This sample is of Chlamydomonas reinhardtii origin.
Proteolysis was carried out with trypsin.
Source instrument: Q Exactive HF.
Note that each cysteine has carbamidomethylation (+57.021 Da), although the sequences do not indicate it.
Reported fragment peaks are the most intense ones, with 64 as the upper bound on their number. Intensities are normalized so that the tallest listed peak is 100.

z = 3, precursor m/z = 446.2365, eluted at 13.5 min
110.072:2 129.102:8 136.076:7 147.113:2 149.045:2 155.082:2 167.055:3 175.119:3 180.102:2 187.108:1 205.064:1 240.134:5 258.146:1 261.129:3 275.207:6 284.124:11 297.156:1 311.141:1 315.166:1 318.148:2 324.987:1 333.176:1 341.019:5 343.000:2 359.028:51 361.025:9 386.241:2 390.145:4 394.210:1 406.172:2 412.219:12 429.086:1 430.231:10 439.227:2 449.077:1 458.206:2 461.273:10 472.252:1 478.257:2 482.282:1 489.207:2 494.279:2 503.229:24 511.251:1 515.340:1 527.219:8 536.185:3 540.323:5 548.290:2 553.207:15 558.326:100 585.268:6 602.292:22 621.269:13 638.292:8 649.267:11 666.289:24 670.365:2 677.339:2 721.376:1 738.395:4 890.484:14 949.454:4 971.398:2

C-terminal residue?
Lysine, symbol K.

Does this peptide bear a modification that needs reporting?
Yes, the peptide bears oxidation on M2.

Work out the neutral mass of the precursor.
It comes to 1335.688 Da, via (m/z − 1.00728) × 3.

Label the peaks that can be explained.
147.113: y1 +K
275.207: y2 +K
461.273: y4 +GE
558.326: y5 +P
261.129: b2 +IM(ox)
318.148: b3 +G
503.229: b5 +AN
666.289: b6 +Y
129.102: y1-H2O
386.241: y3-H2O
439.227: b5-CH4SO
602.292: b6-CH4SO
649.267: b6-NH3
155.082: PG internal
205.064: M(ox)G internal
240.134: EK-H2O internal
258.146: EK internal
284.124: PGE internal
297.156: GEK-H2O internal
315.166: GEK internal
390.145: M(ox)GAN internal
406.172: GANY internal
412.219: PGEK internal
136.076: Y immonium

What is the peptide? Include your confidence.
IM(ox)GANYIPGEKK
Assignment confidence: 0.99
Close rivals: none

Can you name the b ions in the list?
b2, b3, b5 and b6.

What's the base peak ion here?
For m/z 558.326, the assignment is y5: the last 5 residues (PGEKK), charge 1+.

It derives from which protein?
Elongation factor Tu, chloroplastic (CHLRE_12g516200v5, A8JHX9), residues 413 to 424.

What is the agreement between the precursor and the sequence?
Computed m/z 446.2358, giving +1.5 ppm error.